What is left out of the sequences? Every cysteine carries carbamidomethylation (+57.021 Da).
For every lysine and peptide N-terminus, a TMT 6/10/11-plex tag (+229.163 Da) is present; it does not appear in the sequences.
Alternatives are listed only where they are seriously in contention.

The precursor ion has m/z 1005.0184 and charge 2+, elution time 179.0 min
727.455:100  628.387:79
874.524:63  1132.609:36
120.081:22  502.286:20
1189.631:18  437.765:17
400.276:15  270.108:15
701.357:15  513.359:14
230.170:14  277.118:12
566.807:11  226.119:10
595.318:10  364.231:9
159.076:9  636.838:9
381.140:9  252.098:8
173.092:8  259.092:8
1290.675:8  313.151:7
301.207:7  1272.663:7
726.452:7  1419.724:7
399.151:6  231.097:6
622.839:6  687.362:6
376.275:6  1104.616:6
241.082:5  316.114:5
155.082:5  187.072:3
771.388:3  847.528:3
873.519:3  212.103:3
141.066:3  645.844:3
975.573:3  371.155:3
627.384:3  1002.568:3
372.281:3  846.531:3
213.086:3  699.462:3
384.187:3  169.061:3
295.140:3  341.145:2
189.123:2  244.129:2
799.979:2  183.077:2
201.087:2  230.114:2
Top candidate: AVLDVFEEGTEASAATAV (99%)
Monoisotopic mass: 2008.0204 Da; Mass error: +0.9 ppm; Bond coverage: 11 of 17; Source protein: Alpha-1-antichymotrypsin (SERPINA3, P01011); Organism: Homo sapiens; Measured neutral mass: 2008.022 Da; Termini: one end was not made by the enzyme; Order not shown by the fragments: A12-T16, A17-V18
Peak annotations: {"b5": 727.455, "b4": 628.387, "b6": 874.524, "b8": 1132.609, "F immonium": 120.081, "b9": 1189.631, "b2": 400.276, "b3": 513.359, "whole tag": 230.170, "internal FE": 277.118, "internal AAT-H2O": 226.119, "internal GT": 159.076, "internal AT": 173.092, "internal EE": 259.092, "b10": 1290.675, "b1": 301.207, "b10-H2O": 1272.663, "b11": 1419.724, "internal TE": 231.097, "a8": 1104.616, "internal EE-H2O": 241.082, "internal EEG": 316.114, "internal AT-H2O": 155.082, "internal EG": 187.072, "internal ASA-H2O": 212.103, "internal GT-H2O": 141.066, "a2": 372.281, "a6": 846.531, "internal TE-H2O": 213.086, "a5": 699.462, "internal EG-H2O": 169.061, "y2": 189.123, "internal AAT": 244.129, "internal EA-H2O": 183.077, "internal EA": 201.087, "internal ASA": 230.114}

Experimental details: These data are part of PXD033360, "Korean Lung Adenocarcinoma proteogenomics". The sample was prepared from Homo sapiens. Sample details: material: lung tissue; clinical group: never-smoker lung adenocarcinoma without EGFR or ALK alteration; extract: tryptic peptides, high-pH reversed-phase fraction, global proteome; fraction: 24. Proteolysis: trypsin. The mass spectrometer used was Q Exactive, with HCD as the fragmentation method.